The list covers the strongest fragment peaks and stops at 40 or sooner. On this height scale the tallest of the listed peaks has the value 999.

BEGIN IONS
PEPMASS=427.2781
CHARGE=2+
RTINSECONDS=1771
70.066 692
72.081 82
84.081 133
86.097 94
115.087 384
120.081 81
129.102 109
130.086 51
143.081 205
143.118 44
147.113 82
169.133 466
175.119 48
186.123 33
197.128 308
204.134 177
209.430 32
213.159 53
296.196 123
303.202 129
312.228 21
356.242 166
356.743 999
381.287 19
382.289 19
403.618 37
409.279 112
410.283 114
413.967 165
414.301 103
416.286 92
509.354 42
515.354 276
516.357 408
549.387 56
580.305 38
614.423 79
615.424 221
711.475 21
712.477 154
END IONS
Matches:
1. AAPVVLVGK (confidence 0.99)
PTMs: none; Calculated monoisotopic mass: 852.5433 Da; Error: -1.9 ppm; Share of listed intensity explained: 47%; Cleavages seen: 7 of 8; Protein match: Probable cytosol aminopeptidase (pepA, A0ABN5CRH2); Residues: 266-274; Measured neutral mass: 852.542 Da
Peak identities:
70.07  Imm-P
72.08  Imm-V
84.08  Imm-K-NH3
86.10  Imm-L/I
115.09  a2
129.10  y1-H2O
130.09  y1-NH3
143.08  b2
147.11  y1
186.12  y2-H2O
204.13  y2
296.20  internal PVV
303.20  y3
312.23  internal VVL
356.24  y7++
409.28  internal PVVL
416.29  y4
515.35  y5
614.42  y6
711.48  y7

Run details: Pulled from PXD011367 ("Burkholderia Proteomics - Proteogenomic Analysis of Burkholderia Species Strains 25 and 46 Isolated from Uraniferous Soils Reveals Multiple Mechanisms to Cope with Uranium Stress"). Species: Burkholderia sp. H5.7(2011). The sample: strain: SRS-46; genome: SAMN08567954; material: cells; treatment: untreated (no uranium); dose: 0 µM uranium; time: 1 day; medium: 4 M medium with 0.04% yeast extract. Proteolysis was carried out with trypsin. Tandem mass spectra were obtained on Q Exactive.